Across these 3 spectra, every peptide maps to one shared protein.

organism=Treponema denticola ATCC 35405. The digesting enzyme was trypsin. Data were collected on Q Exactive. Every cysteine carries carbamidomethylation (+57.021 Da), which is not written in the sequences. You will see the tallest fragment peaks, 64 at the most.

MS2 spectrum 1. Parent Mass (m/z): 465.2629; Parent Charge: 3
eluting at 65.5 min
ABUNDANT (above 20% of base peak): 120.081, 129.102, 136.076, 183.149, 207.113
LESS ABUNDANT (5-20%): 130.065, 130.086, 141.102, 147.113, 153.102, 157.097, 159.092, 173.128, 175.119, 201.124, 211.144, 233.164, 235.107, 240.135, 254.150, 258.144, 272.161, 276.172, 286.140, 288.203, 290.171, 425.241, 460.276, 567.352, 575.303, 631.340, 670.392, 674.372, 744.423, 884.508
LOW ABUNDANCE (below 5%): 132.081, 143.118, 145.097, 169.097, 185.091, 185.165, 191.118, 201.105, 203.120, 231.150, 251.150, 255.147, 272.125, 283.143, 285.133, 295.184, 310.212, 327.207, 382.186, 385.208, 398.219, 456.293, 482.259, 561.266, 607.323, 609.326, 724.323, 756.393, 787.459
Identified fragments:
y1 +K: 147.113
y2 +E[Methyl]: 290.171
y4 +GL: 460.276
y5 +D: 575.303
y6 +V: 674.372
y7 +I: 787.459
y8 +P: 884.508
b2 +AY: 235.107
b5 +FKP: 607.323
y1-H2O: 129.102
y1-NH3: 130.086
y2-H2O: 272.161
a2: 207.113
internal PI-CO: 183.149
internal PI: 211.144
internal VDG: 272.125
internal FK: 276.172
internal DGL: 286.140
internal PIV: 310.212
internal IVDG: 385.208
internal PIVD: 425.241
internal PIVDG: 482.259
immonium F: 120.081
immonium Y: 136.076
Interpretation: AYFKPIVDGLE[Methyl]K - highly likely

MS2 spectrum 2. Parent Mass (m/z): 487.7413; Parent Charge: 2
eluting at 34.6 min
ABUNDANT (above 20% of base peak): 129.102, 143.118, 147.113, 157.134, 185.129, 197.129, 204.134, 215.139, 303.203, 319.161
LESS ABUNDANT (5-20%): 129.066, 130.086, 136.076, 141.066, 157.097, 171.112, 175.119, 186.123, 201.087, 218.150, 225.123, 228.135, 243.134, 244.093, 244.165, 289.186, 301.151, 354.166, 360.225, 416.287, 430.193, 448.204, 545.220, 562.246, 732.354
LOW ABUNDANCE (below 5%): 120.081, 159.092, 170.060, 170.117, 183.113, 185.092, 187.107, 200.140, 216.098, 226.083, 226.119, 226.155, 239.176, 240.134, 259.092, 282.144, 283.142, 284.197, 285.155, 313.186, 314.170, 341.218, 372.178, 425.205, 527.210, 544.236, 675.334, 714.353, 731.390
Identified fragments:
y1 +K: 147.113
y2 +G: 204.134
y3 +N[Deamidated]: 319.161
y4 +E: 448.204
y5 +N: 562.246
y6 +L: 675.334
y7 +G: 732.354
b2 +EL: 243.134
y1-H2O: 129.102
y1-NH3: 130.086
y2-H2O: 186.123
y2-NH3: 187.107
y3-H2O: 301.151
y4-H2O: 430.193
y5-H2O: 544.236
y5-NH3: 545.220
b2-H2O: 225.123
b3-H2O: 282.144
a2: 215.139
internal LG-CO: 143.118
internal LG: 171.112
internal LN-CO: 200.140
internal NE-CO: 216.098
internal NE-H2O: 226.083
internal LN: 228.135
internal NE: 244.093
internal LGL: 284.197
internal GLN: 285.155
Interpretation: ELGLNEN[Deamidated]GK - almost certain

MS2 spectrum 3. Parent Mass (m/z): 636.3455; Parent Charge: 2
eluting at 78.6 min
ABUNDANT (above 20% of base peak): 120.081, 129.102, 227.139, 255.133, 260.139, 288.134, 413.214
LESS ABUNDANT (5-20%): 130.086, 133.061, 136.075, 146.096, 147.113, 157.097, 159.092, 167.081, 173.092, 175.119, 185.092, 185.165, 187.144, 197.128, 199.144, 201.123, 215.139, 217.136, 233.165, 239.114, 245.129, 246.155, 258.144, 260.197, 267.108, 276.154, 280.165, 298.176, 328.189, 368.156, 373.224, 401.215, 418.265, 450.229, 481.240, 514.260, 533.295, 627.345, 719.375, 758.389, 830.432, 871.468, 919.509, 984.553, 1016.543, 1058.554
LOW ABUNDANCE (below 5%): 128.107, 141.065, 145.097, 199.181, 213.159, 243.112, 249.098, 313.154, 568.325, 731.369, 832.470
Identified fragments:
y1 +K: 147.113
y2 +E: 276.154
y3 +H: 413.214
y4 +T: 514.260
y5 +L: 627.345
y6 +M: 758.389
y7 +L: 871.468
y8 +L: 984.553
b1 +[Delta:H(2)C(2)]-N: 141.065
b2 +F: 288.134
b3 +L: 401.215
y1-H2O: 129.102
y1-NH3: 130.086
y2-H2O: 258.144
a2: 260.139
a3: 373.224
internal LT-CO: 187.144
internal LT-H2O: 197.128
internal LT: 215.139
internal LM-CO: 217.136
internal TH: 239.114
internal LM: 245.129
internal HE-H2O: 249.098
internal HE: 267.108
internal THE: 368.156
internal LTHE: 481.240
immonium F: 120.081
Interpretation: [Delta:H(2)C(2)]-NFLLMLTHEK - highly likely

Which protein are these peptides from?
Lipoprotein (TDE_0186, Q73RA5).

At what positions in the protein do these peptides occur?
NFLLMLTHEK (204-213), AYFKPIVDGLEK (231-242), ELGLNENGK (246-254).

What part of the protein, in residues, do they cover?
31 of 441 residues (7%).